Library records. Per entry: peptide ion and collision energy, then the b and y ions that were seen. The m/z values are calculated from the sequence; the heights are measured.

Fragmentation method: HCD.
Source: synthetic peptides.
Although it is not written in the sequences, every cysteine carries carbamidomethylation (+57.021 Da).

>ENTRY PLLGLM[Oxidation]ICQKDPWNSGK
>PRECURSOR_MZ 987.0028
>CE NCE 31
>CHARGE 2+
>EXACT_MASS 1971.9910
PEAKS
147.113: 20 (y1), 204.134: 20 (y2), 211.144: 220 (b2), 291.166: 160 (y3)
324.228: 90 (b3), 381.250: 140 (b4), 405.209: 200 (y4), 494.334: 70 (b5)
591.289: 40 (y5), 641.369: 110 (b6), 688.341: 1000 (y6), 740.340: 20 (y12++)
754.453: 70 (b7), 796.882: 20 (y13++), 803.368: 120 (y7), 825.392: 130 (y14++)
841.923: 20 (b14++), 881.934: 240 (y15++), 885.439: 20 (b15++), 914.484: 50 (b8)
931.463: 90 (y8), 1059.522: 50 (y9), 1170.637: 20 (b10), 1219.552: 180 (y10)
1285.664: 360 (b11), 1332.636: 90 (y11), 1479.672: 50 (y12), 1568.796: 20 (b13)
1649.777: 30 (y14)
$$$$

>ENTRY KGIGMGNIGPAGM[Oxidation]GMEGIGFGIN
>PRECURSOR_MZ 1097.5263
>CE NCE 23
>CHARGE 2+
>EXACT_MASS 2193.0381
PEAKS
133.061: 100 (y1), 299.208: 200 (b3), 303.166: 200 (y3), 450.235: 300 (y4)
487.270: 100 (b5), 507.256: 800 (y5), 620.340: 100 (y6), 658.334: 100 (b7)
677.362: 300 (y7), 771.418: 900 (b8), 787.860: 300 (b17++), 806.404: 200 (y8)
828.440: 400 (b9), 844.402: 400 (b18++), 872.913: 400 (b19++), 937.445: 200 (y9)
946.447: 700 (b20++), 974.958: 1000 (b21++), 994.466: 100 (y10), 996.530: 300 (b11)
1031.500: 1000 (b22++), 1053.551: 200 (b12), 1200.586: 200 (b13), 1366.613: 100 (y14)
1388.648: 100 (b15), 1423.634: 200 (y15)
$$$$

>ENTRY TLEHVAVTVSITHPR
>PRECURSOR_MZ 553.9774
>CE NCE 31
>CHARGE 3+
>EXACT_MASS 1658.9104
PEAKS
175.119: 60 (y1), 205.119: 50 (y3++), 215.139: 140 (b2), 255.643: 90 (y4++)
272.172: 240 (y2), 312.185: 90 (y5++), 326.177: 30 (b6++), 355.701: 250 (y6++)
375.711: 20 (b7++), 405.235: 90 (y7++), 409.231: 230 (y3), 426.235: 80 (b8++)
455.759: 50 (y8++), 481.241: 80 (b4), 505.293: 20 (y9++), 510.278: 810 (y4)
519.285: 50 (b10++), 540.812: 50 (y10++), 580.309: 170 (b5), 590.346: 30 (y11++)
623.362: 340 (y5), 626.351: 50 (b12++), 651.346: 250 (b6), 658.875: 120 (y12++)
710.394: 1000 (y6), 723.397: 100 (y13++), 750.414: 310 (b7), 779.939: 20 (y14++)
809.463: 200 (y7), 851.462: 250 (b8), 910.510: 160 (y8), 950.531: 20 (b9)
1009.579: 20 (y9), 1037.563: 80 (b10), 1080.616: 90 (y10), 1179.684: 20 (y11)
$$$$

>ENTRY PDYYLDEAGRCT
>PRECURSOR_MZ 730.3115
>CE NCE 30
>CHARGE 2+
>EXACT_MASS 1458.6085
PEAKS
213.087: 1000 (b2), 280.096: 50 (y2), 376.150: 860 (b3), 436.197: 40 (y3)
493.219: 290 (y4), 539.214: 280 (b4), 564.256: 340 (y5), 590.767: 30 (b10++)
652.298: 70 (b5), 670.782: 30 (b11++), 693.298: 390 (y6), 767.325: 90 (b6)
808.325: 830 (y7), 896.367: 10 (b7), 921.409: 750 (y8), 967.404: 20 (b8)
1084.473: 420 (y9), 1180.527: 20 (b10), 1247.536: 300 (y10), 1362.563: 220 (y11)
$$$$

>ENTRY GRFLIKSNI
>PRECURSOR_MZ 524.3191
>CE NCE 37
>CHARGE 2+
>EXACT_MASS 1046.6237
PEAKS
132.102: 70 (y1), 214.130: 140 (b2), 246.145: 130 (y2), 333.177: 20 (y3)
358.234: 20 (b6++), 361.198: 110 (b3), 401.750: 320 (b7++), 458.772: 150 (b8++)
461.272: 130 (y4), 474.282: 560 (b4), 574.356: 30 (y5), 587.366: 1000 (b5)
715.461: 660 (b6), 802.493: 80 (b7), 916.536: 40 (b8)
$$$$

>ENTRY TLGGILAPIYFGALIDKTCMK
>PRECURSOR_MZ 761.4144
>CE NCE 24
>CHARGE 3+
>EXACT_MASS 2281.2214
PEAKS
147.113: 20 (y1), 215.139: 370 (b2), 272.160: 40 (b3), 329.182: 130 (b4)
442.266: 150 (b5), 539.232: 20 (y4), 555.350: 30 (b6), 626.387: 30 (b7)
667.327: 30 (y5), 723.860: 30 (y12++), 782.354: 20 (y6), 828.928: 550 (y14++)
864.447: 480 (y15++), 895.438: 20 (y7), 920.989: 800 (y16++), 977.531: 80 (y17++)
1006.041: 80 (y18++), 1008.522: 20 (y8), 1034.552: 1000 (y19++), 1079.559: 10 (y9)
1136.580: 30 (y10), 1283.649: 30 (y11), 1656.849: 70 (y14)
$$$$

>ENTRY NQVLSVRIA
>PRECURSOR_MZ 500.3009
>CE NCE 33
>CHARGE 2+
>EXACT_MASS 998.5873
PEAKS
203.139: 20 (y2), 243.109: 870 (b2), 329.716: 10 (y6++), 342.177: 310 (b3)
359.240: 90 (y3), 458.309: 120 (y4), 545.341: 560 (y5), 658.425: 1000 (y6)
757.493: 730 (y7)
$$$$

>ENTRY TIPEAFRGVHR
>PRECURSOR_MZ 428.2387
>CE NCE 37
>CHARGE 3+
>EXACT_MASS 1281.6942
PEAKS
175.119: 770 (y1), 215.139: 110 (b2), 312.178: 60 (y2), 312.688: 20 (y5++)
386.222: 40 (y6++), 411.246: 10 (y3), 421.741: 500 (y7++), 468.268: 190 (y4)
486.269: 570 (b9++), 534.789: 1000 (y9++), 591.331: 10 (y10++), 624.369: 20 (y5)
659.340: 10 (b6), 771.437: 20 (y6)
$$$$

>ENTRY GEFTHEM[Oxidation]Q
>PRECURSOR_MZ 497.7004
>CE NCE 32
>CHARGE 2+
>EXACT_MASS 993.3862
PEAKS
147.076: 597 (y1), 187.071: 1000 (b2), 294.112: 175 (y2), 334.140: 88 (b3)
404.668: 88 (y6++), 423.154: 88 (y3), 424.666: 70 (b7++), 560.213: 509 (y4)
572.246: 88 (b5), 661.261: 597 (y5), 701.289: 263 (b6), 808.329: 842 (y6)
848.324: 228 (b7)
$$$$

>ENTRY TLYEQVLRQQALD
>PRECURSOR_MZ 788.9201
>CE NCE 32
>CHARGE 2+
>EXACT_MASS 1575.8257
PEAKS
134.045: 20 (y1), 215.139: 1000 (b2), 247.129: 340 (y2), 318.166: 50 (y3)
378.202: 310 (b3), 446.225: 30 (y4), 502.282: 100 (b8++), 507.245: 150 (b4)
566.311: 140 (b9++), 574.283: 40 (y5), 630.341: 170 (b10++), 635.304: 130 (b5)
665.859: 200 (b11++), 730.384: 530 (y6), 734.372: 150 (b6), 843.468: 650 (y7)
847.456: 60 (b7), 942.537: 420 (y8), 1003.557: 410 (b8), 1070.595: 460 (y9)
1131.616: 210 (b9), 1199.638: 400 (y10), 1259.674: 220 (b10), 1330.711: 270 (b11)
1362.701: 460 (y11)
$$$$

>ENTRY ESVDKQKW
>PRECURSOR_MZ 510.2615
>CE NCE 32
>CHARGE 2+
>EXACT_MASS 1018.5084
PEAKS
205.097: 1000 (y1), 217.082: 290 (b2), 295.176: 97 (y4++), 333.192: 484 (y2)
352.690: 129 (y5++), 402.224: 306 (y6++), 408.217: 161 (b7++), 445.740: 500 (y7++)
461.251: 113 (y3), 589.346: 371 (y4), 687.331: 419 (b6), 704.373: 855 (y5)
803.441: 339 (y6), 815.426: 436 (b7), 890.473: 194 (y7)
$$$$